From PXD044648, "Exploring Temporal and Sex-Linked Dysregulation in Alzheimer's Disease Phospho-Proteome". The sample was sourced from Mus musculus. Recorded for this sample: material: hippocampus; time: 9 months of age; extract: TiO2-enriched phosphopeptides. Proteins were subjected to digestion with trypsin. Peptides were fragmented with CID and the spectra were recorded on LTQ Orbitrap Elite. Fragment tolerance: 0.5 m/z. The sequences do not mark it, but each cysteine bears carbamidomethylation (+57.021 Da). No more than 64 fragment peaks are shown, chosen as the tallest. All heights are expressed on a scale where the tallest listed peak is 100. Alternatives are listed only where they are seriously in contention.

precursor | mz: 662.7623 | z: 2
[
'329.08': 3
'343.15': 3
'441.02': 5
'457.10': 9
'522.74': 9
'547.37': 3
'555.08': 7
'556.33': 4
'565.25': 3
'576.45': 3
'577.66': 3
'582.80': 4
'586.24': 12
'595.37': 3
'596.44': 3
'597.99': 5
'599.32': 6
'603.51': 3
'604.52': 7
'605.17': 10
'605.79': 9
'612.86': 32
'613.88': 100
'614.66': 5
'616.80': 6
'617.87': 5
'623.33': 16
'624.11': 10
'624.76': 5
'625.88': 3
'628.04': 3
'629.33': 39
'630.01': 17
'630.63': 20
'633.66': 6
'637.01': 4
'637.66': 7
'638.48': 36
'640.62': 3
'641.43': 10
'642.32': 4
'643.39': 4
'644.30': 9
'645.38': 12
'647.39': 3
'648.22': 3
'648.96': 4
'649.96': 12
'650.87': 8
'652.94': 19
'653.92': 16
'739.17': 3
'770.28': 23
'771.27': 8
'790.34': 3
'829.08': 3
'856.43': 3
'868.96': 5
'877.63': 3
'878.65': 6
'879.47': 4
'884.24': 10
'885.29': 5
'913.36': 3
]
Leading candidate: S(+79.97)LCNPSPCGPR - 99%
Modifications: phosphorylation on S1; Chemical formula: C49H82N17O20PS2; Calculated monoisotopic mass: 1323.5101 Da; Explained intensity: 32%; Neutral mass: 1323.510 Da
Assigned peaks: 613.88 [prec-98^2], 770.28 [y7], 586.24 [y5], 884.24 [y8], 522.74 [y9^2], 457.10 [b4-98], 771.27 [y7+i], 555.08 [b4], 441.02 [b3], 885.29 [y8+i], 329.08 [y3], 739.17 [b6], 343.15 [b3-98]